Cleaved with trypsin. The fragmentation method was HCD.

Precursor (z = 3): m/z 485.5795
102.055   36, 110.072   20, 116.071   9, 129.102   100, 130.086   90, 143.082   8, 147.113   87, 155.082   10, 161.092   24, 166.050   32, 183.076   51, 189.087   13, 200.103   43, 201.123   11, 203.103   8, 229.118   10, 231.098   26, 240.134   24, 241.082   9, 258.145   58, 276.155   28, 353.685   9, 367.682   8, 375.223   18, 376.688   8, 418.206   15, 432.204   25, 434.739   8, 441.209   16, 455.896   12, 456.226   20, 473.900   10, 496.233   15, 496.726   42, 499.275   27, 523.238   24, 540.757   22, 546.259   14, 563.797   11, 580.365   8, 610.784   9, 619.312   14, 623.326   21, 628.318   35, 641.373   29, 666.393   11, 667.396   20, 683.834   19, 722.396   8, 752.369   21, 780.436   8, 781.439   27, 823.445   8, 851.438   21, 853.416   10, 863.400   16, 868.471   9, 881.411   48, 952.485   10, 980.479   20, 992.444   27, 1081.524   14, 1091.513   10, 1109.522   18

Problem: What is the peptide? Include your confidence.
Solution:
* AQEEHRTVEVEK (prob. 0.99)

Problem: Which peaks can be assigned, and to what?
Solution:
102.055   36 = immonium E, 110.072   20 = immonium H, 116.071   9 = ?, 129.102   100 = y1-H2O, 130.086   90 = y1-NH3, 143.082   8 = ?, 147.113   87 = y1, 155.082   10 = ?, 161.092   24 = ?, 166.050   32 = ?, 183.076   51 = b2-NH3, 189.087   13 = ?, 200.103   43 = b2, 201.123   11 = ?, 203.103   8 = ?, 229.118   10 = ?, 231.098   26 = ?, 240.134   24 = ?, 241.082   9 = ?, 258.145   58 = y2-H2O, 276.155   28 = y2, 353.685   9 = ?, 367.682   8 = ?, 375.223   18 = y3, 376.688   8 = ?, 418.206   15 = ?, 432.204   25 = ?, 434.739   8 = ?, 441.209   16 = ?, 455.896   12 = ?, 456.226   20 = ?, 473.900   10 = ?, 496.233   15 = ?, 496.726   42 = ?, 499.275   27 = y8++, 523.238   24 = ?, 540.757   22 = b9++, 546.259   14 = ?, 563.797   11 = y9++, 580.365   8 = ?, 610.784   9 = ?, 619.312   14 = y10-H2O++, 623.326   21 = ?, 628.318   35 = y10++, 641.373   29 = ?, 666.393   11 = ?, 667.396   20 = ?, 683.834   19 = y11-NH3++, 722.396   8 = ?, 752.369   21 = ?, 780.436   8 = ?, 781.439   27 = ?, 823.445   8 = ?, 851.438   21 = ?, 853.416   10 = ?, 863.400   16 = ?, 868.471   9 = ?, 881.411   48 = ?, 952.485   10 = ?, 980.479   20 = ?, 992.444   27 = ?, 1081.524   14 = ?, 1091.513   10 = ?, 1109.522   18 = ?

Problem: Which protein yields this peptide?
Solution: Stromal interaction molecule 1 (Stim1, P70302), residues 268 to 279.

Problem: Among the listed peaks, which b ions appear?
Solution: b2 and b9.

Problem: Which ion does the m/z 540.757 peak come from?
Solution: The ion observed at m/z 540.757 is b9++. It represents the first 9 residues (AQEEHRTVE), charge 2+.

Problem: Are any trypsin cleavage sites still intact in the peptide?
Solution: 1, on the C-terminal side of R6.